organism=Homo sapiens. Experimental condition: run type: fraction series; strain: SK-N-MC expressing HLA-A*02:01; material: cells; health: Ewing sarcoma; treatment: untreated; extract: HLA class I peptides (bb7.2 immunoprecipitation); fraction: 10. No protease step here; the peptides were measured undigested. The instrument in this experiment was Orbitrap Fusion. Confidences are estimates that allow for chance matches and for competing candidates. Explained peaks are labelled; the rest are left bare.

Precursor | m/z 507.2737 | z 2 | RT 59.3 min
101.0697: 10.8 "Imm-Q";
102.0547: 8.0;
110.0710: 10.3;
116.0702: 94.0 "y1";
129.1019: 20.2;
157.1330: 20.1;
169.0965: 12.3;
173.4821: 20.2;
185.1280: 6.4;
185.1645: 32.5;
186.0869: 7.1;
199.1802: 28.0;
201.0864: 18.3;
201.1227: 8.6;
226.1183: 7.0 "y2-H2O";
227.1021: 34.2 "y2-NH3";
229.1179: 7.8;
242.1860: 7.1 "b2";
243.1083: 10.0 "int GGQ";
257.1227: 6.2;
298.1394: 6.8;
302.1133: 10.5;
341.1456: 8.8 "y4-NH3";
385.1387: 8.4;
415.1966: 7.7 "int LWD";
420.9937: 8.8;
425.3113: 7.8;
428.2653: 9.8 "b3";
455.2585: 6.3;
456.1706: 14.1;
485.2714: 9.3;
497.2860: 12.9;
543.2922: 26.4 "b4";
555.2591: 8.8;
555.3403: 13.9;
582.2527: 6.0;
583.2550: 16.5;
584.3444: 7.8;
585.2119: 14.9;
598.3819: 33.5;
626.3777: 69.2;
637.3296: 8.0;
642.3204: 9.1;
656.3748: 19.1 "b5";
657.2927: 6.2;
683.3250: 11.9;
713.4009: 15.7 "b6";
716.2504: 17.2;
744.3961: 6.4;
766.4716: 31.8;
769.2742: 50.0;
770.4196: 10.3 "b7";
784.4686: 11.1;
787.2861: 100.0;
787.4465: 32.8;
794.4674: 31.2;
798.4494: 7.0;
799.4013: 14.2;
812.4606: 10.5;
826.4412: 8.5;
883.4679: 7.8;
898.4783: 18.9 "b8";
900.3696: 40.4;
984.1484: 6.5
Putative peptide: KLWDIGGQP - 50%; alternatively KIWDIGGQP - 50%
Mass alone cannot separate the I and L versions.